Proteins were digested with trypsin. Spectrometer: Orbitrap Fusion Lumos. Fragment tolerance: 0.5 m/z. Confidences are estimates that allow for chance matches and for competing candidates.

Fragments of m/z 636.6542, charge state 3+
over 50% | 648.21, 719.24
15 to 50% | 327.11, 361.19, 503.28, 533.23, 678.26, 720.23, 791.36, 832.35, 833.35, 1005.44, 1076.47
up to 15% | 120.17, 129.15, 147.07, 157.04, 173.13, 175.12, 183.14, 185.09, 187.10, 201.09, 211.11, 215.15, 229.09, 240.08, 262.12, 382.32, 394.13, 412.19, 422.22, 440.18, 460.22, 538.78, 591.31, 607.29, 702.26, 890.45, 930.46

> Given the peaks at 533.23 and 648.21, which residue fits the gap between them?
Observed difference: 114.98. Matching residue: aspartate (D). Residue mass: 115.03.

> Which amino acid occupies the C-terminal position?
R (arginine).

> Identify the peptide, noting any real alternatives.
#1 LDLHQAIVDAIADGDGER - 99%

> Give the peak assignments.
157.04  y1-H2O
175.12  y1
201.09  a2
211.11  b2-H2O
229.09  b2
240.08  b4^2
361.19  y3
503.28  b9^2
533.23  y5
538.78  b10^2
607.29  b5
648.21  y6
678.26  b6
702.26  y7-NH3
719.24  y7
720.23  y7 iso1
791.36  b7
832.35  y8
833.35  y8 iso1
890.45  b8
1005.44  b9
1076.47  b10

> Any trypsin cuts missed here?
Count: 0.